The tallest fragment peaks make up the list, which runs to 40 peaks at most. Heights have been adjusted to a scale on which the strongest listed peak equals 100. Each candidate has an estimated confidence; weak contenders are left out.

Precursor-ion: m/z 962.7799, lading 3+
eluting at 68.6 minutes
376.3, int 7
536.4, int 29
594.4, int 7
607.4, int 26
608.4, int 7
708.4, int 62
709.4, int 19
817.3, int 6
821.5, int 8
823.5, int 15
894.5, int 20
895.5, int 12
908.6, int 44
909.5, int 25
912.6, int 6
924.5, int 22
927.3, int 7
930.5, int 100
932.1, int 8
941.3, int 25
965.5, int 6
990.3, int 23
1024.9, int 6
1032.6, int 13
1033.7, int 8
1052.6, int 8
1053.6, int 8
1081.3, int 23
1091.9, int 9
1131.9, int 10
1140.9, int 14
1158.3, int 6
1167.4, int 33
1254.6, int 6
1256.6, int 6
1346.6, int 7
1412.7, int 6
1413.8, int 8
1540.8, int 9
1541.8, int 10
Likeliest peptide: [TMT6plex]-GGSYTQAASSDSAQGS[Phospho]DVSLTAC[Carbamidomethyl]K[TMT6plex]
Conf.: 0.90
Mods: a TMT 6/10/11-plex tag on the N-terminus, phosphorylation on S16, carbamidomethylation on C23 and a TMT 6/10/11-plex tag on K24 | Elemental formula: C109[13C]8H191N30[15N]2O48PS | Monoisotopic mass: 2885.3156 Da | Backbone bonds with an ion: 14 of 23 | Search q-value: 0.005 | Protein: HLA class I histocompatibility antigen, A alpha chain (HLA-A, P04439) | Protein positions: 341-364 | Organism: Homo sapiens | Neutral mass: 2885.318 Da
Marked peaks: 376.3 [y1], 536.4 [y2], 594.4 [b4], 607.4 [y3], 608.4 [y3 isotope], 708.4 [y4], 709.4 [y4 isotope], 817.3 [y13^2+], 821.5 [y5], 823.5 [b6], 894.5 [b7], 895.5 [b7 isotope], 908.6 [y6], 909.5 [y6 isotope], 912.6 [y16-98^2+], 930.5 [precursor-98^3+], 941.3 [b18-98^2+], 965.5 [b8], 990.3 [b18^2+], 1032.6 [y18^2+], 1052.6 [b9], 1081.3 [b20-18^2+], 1091.9 [b21-98^2+], 1140.9 [b21^2+], 1167.4 [b22-18^2+], 1254.6 [b11], 1346.6 [y10], 1412.7 [b13], 1540.8 [b14], 1541.8 [b14 isotope]

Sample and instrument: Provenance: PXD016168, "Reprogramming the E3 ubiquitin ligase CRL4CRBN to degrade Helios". The sample was prepared from Homo sapiens. Recorded for this sample: run type: fraction series; strain: Jurkat; material: cells; health: T-cell acute lymphoblastic leukemia cell line; time: 4 hours; tmt channels: vehicle (DMSO) x3, ALV1 1 µM, ALV2 1 µM; fraction: 10. Proteins were subjected to digestion with trypsin. Instrument: Orbitrap Fusion Lumos (fragmentation by CID). Low-resolution MS/MS; allow 0.5 m/z on fragment masses.